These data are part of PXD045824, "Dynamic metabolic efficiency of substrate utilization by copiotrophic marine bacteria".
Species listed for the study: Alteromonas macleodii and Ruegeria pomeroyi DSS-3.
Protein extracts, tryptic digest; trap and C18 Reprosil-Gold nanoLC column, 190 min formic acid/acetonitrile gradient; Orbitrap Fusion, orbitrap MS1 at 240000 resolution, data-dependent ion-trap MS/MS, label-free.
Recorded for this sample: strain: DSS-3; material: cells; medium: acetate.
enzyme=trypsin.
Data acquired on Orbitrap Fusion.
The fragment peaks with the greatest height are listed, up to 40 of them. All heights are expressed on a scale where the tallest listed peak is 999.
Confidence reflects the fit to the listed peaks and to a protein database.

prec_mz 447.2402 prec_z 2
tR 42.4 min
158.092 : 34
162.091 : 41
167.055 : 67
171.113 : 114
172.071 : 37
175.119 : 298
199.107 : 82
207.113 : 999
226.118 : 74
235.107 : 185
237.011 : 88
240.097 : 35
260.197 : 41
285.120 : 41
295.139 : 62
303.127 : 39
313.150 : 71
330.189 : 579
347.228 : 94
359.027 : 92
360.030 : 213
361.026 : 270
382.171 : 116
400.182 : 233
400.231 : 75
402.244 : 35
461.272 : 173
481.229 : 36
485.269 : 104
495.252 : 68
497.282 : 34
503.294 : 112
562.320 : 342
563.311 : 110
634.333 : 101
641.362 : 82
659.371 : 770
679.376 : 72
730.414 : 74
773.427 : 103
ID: YAPTNSLK
Match confidence: 99%
Also possible: nothing close
Modified residues: none; Matched intensity: 63%; Cleavages seen: 6 of 7; Neutral mass: 892.466 Da
Fragment annotation: int(PT-CO) (171.113), int(PT) (199.107), a2 (207.113), b2 (235.107), y2 (260.197), int(PTN-H2O) (295.139), int(PTN) (313.150), y6++ (330.189), y3 (347.228), int(PTNS) (400.182), y4 (461.272), y5 (562.320), y6-H2O (641.362), y6 (659.371), y7 (730.414)